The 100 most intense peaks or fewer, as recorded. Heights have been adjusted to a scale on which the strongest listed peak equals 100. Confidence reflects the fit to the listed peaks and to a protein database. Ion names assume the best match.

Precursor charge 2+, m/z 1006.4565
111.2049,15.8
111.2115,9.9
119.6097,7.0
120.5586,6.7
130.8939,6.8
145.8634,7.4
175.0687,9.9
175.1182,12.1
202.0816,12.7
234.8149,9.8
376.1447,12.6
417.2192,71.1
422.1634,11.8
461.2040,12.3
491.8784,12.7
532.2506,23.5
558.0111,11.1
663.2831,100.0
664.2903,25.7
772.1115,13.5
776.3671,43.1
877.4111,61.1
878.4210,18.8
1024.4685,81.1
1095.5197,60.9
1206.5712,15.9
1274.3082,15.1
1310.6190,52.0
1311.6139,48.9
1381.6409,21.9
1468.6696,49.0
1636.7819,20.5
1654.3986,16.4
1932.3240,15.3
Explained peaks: 175.1182 = y_1, 417.2192 = y_3, 532.2506 = y_4, 663.2831 = y_5, 776.3671 = y_6, 877.4111 = y_7, 1024.4685 = y_8, 1095.5197 = y_9, 1310.6190 = y_11, 1381.6409 = y_12, 1468.6696 = y_13, 1636.7819 = y_15, 175.0687 = b_2, 376.1447 = b_4, 1206.5712 = y_10-NH3, 202.0816 = internal SN, 461.2040 = internal TIMD, 664.2903 = y_5 isotope, 878.4210 = y_7 isotope, 1311.6139 = y_11 isotope
Sequence: SSNSPASASQAFTIMDQNR
Confidence: near certain, 99%
Mods: none
Calculated mass: 2010.9065 Da
Mass error: -4.0 ppm
Share of listed intensity explained: 83%
Backbone bonds with an ion: 13 of 18
Protein match: Myosin regulatory light chain 10 (MYL10, Q9BUA6)

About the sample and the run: Source species: Homo sapiens. Fragmentation = HCD.